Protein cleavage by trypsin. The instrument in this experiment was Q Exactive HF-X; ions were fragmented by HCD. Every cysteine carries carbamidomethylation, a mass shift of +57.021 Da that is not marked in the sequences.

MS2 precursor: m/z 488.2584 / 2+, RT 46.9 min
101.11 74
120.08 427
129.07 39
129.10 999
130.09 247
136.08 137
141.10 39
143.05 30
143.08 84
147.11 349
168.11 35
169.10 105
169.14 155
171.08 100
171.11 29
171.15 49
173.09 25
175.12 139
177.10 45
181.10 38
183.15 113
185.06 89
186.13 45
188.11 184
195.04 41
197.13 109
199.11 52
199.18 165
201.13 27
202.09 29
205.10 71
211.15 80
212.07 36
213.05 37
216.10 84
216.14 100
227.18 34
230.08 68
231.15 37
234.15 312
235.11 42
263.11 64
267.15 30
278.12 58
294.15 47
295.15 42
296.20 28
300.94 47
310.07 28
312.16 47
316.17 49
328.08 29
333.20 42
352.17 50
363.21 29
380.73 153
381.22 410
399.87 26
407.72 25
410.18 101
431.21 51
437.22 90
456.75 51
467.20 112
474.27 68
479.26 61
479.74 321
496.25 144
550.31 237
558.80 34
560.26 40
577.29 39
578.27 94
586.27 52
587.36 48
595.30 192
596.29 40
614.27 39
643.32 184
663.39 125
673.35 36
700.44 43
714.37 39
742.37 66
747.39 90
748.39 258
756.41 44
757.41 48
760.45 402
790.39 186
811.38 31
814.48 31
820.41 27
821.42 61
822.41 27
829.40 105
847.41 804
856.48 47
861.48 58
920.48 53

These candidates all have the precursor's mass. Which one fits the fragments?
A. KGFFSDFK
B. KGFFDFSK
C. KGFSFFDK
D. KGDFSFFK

The answer is B. Ion matches (b and y): 8 for A, 12 for B, 8 for C and 5 for D.

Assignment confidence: 99%
What each peak is: 101.11: a1 | 120.08: Imm-F | 129.10: y1-H2O | 130.09: y1-NH3 | 147.11: y1 | 168.11: b2-H2O | 169.10: b2-NH3 | 177.10: internal GF-CO | 186.13: b2 | 205.10: internal GF | 216.14: y2-H2O | 234.15: y2 | 235.11: internal FS | 263.11: internal FD | 267.15: internal FF-CO | 295.15: internal FF | 316.17: b3-NH3 | 333.20: b3 | 352.17: internal GFF | 363.21: y3-H2O | 381.22: y3 | 410.18: internal FFD | 467.20: internal GFFD | 479.74: prec-NH3^2 | 496.25: y4 | 577.29: b5-H2O | 578.27: b5-NH3 | 595.30: b5 | 643.32: y5 | 742.37: b6 | 790.39: y6 | 811.38: b7-H2O | 829.40: b7 | 847.41: y7
Probably mixed in: DNDPVVFLEHM[+15.9949]K, 3+, precursor 487.24. Ions: 230.08: b2 | 294.15: y2 | 431.21: y3 | 560.26: y4 | 673.35: y5 | 820.41: y6